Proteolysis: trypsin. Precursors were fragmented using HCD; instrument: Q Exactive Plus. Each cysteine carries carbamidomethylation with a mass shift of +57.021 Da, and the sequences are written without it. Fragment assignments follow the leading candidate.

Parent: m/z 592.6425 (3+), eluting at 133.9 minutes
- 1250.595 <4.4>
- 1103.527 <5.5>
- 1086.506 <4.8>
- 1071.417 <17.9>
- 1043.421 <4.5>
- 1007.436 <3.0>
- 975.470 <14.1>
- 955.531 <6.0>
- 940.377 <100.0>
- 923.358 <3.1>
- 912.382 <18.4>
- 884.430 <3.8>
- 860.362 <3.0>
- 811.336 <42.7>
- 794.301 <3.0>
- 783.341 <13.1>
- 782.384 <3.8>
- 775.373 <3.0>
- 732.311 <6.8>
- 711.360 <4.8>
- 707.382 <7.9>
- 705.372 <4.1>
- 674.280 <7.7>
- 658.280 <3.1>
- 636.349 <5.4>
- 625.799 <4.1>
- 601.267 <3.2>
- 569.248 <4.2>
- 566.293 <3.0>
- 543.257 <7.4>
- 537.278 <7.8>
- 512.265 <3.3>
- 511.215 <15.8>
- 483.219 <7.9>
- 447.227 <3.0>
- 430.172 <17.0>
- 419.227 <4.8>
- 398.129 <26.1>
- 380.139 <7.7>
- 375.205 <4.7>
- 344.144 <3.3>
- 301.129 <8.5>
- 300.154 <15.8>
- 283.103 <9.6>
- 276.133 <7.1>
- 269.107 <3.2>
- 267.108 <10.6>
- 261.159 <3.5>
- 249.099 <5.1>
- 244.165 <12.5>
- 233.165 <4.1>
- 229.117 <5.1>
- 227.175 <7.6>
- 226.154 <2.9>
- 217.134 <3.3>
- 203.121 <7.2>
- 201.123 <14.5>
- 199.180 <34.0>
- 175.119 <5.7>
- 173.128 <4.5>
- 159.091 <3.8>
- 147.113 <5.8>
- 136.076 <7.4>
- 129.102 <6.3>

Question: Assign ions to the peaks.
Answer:
y1 +K 147.113
y2 +P 244.165
y3 +M 375.205
y4 +H 512.265
y6 +AQ 711.360
y8 +YT 975.470
y9 +Q 1103.527
y10 +F 1250.595
y10^2 625.799
y13^2 +ADI 775.373
b2 +II 227.175
y1-18 129.102
y2-18 226.154
y9-17 1086.506
y9-18^2 543.257
a2 199.180
IAD internal 300.154
immonium Y 136.076

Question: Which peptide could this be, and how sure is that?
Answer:
- IIADIFQYTAQHMPK (prob. 99%)

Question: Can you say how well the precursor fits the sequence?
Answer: The error is -1.1 ppm, given a calculated m/z of 592.6432.

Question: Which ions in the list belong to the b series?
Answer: b2.